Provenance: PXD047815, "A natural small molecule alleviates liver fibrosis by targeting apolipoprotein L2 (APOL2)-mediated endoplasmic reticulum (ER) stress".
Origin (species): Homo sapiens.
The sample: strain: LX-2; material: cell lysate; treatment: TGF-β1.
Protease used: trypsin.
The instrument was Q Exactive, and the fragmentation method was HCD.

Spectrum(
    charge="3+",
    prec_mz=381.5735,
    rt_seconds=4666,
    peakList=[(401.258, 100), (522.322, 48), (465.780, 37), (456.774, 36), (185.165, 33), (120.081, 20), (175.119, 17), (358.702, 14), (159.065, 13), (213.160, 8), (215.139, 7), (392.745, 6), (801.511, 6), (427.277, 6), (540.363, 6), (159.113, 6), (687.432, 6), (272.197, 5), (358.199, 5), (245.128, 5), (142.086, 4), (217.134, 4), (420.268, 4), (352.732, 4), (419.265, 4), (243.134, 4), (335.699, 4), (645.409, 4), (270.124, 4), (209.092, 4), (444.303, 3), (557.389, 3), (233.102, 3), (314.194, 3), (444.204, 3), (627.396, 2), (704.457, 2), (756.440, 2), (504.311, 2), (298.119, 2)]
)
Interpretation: VLEPFLLRR
Probability correct: 99%
Molecular formula: C54H91N15O12
Calculated mass: 1141.6972 Da
Precursor mass error: +1.3 ppm
Explained intensity: 82%
Cleavages seen: 7 of 8
From protein: Chromodomain-helicase-DNA-binding protein 2 (CHD2, O14647)
Protein positions: 692-700
Observed mass: 1141.699 Da
Peak identities:
mz,ion
120.081,Imm-F
175.119,y(1)+
185.165,a(2)+
213.160,b(2)+
215.139,LE-CO internal
217.134,PF-CO internal
243.134,LE internal
245.128,PF internal
314.194,y(2)-NH3+
352.732,y(5)++
392.745,y(6)-NH3++
401.258,y(6)++
427.277,y(3)-NH3+
444.303,y(3)+
456.774,y(7)-H2O++
465.780,y(7)++
522.322,y(8)++
540.363,y(4)-NH3+
557.389,y(4)+
627.396,PFLLR internal
687.432,y(5)-NH3+
704.457,y(5)+
801.511,y(6)+